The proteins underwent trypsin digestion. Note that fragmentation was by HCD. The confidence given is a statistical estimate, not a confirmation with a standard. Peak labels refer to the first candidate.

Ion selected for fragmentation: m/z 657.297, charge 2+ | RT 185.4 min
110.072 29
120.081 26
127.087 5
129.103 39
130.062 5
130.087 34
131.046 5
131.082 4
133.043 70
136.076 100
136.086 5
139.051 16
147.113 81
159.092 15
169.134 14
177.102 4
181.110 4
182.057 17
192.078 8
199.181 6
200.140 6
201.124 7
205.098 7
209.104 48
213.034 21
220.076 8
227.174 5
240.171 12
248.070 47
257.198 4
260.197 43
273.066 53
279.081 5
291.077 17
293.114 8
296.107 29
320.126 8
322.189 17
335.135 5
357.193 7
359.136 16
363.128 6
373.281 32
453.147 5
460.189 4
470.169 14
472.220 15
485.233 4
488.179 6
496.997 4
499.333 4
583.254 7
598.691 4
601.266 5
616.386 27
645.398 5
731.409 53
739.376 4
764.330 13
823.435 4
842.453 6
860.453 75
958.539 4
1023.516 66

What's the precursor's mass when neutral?
The value is 1312.579 Da, the product of (m/z − 1.00728) and 2.

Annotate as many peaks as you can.
129.103 → y1-H2O+
130.087 → y1-NH3+
131.046 → b1+
133.043 → imm(C(cam))
136.076 → imm(Y)
147.113 → y1+
159.092 → imm(W)
199.181 → LI-CO internal
227.174 → LI internal
260.197 → y2+
273.066 → b2-H2O+
291.077 → b2+
293.114 → YE internal
357.193 → GWL internal
359.136 → DGW internal
373.281 → y3+
453.147 → C[Carbamidomethyl]YE internal
472.220 → DGWL internal
488.179 → EDGW internal
616.386 → y5+
731.409 → y6+
860.453 → y7+
1023.516 → y8+

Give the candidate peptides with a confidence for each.
[Carbamyl]-SC[Carbamidomethyl]YEDGWLIK
Conf.: 99%

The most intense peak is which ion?
The identity of the m/z 136.076 peak is imm(Y): the immonium ion of tyrosine.

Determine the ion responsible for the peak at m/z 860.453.
The ion y7+ gives the peak at m/z 860.453; it corresponds to the last 7 residues (EDGWLIK), charge 1+.

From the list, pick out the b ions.
b1 and b2.